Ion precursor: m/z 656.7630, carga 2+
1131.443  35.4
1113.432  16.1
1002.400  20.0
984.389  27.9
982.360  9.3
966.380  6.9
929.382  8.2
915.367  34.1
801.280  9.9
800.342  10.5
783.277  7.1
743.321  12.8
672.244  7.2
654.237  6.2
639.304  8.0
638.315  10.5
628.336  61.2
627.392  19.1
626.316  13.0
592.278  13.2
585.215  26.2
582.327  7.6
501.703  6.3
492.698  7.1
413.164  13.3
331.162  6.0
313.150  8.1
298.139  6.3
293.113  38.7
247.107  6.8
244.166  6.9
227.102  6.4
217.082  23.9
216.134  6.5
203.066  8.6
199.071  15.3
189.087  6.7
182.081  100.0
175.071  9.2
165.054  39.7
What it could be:
1. DSKPEADGDSEY (near certain, 99%)
Elemental formula: C53H77N13O26; Calculated monoisotopic mass: 1311.5103 Da; Precursor error: +0.9 ppm; Bonds covered: 7 of 11; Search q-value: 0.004; Protein match: Zinc finger protein 609 (ZNF609, O15014); Protein positions: 524-535; Taxon: Homo sapiens
Annotated peaks: 175.071 (a2), 182.081 (y1), 189.087 (int. SE-28), 199.071 (int. SE-18), 203.066 (b2), 216.134 (int. SK), 217.082 (int. SE), 227.102 (int. PE), 293.113 (y2-18), 298.139 (int. PEA), 313.150 (b3-18), 331.162 (b3), 413.164 (int. PEAD), 492.698 (b10-18^2), 501.703 (b10^2), 585.215 (int. PEADGD), 743.321 (b7), 800.342 (b8), 915.367 (b9), 982.360 (y9), 984.389 (b10-18), 1002.400 (b10), 1113.432 (b11-18), 1131.443 (b11)

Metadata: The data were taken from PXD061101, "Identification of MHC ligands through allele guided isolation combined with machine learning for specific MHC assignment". This one is from Homo sapiens. Experimental condition: strain: LP-1; material: cell line MHC class I immunopeptides; extract: 50% acetonitrile C18 elution. Proteolytic digestion was not part of the sample preparation. Acquisition details: instrument Q Exactive, fragmentation HCD.